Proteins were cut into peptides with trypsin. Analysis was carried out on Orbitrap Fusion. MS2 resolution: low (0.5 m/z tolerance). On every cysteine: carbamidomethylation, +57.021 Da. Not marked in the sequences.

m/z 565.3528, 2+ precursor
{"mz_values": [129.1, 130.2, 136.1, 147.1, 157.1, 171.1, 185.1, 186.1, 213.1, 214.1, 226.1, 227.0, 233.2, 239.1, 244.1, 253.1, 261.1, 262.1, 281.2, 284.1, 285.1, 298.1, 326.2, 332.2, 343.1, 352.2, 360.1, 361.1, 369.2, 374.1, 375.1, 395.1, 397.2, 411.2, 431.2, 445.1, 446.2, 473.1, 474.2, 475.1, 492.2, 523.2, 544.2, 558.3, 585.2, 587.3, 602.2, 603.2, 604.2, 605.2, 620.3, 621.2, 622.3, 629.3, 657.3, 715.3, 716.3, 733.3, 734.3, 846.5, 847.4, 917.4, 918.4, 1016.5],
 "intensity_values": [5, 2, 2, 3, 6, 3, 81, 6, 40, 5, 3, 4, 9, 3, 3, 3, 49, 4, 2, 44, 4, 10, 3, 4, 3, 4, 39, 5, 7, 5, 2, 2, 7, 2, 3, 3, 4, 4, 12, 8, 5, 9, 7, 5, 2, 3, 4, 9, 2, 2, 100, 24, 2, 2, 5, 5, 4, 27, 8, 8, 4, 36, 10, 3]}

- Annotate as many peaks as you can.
  129.1 -> y1-18, 136.1 -> Y immonium, 147.1 -> y1, 185.1 -> a2, 213.1 -> b2, 244.1 -> y2-17, 261.1 -> y2, 284.1 -> b3, 343.1 -> y3-17, 360.1 -> y3, 361.1 -> y3 isotope, 369.2 -> a4, 397.2 -> b4, 523.2 -> y4, 603.2 -> y5-17, 604.2 -> y5-17 isotope, 620.3 -> y5, 621.2 -> y5 isotope, 715.3 -> y6-18, 733.3 -> y6, 734.3 -> y6 isotope, 846.5 -> y7, 847.4 -> y7 isotope, 917.4 -> y8, 918.4 -> y8 isotope, 1016.5 -> y9

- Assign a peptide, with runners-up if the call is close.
  LVALLPYVNK
Certainty: 0.99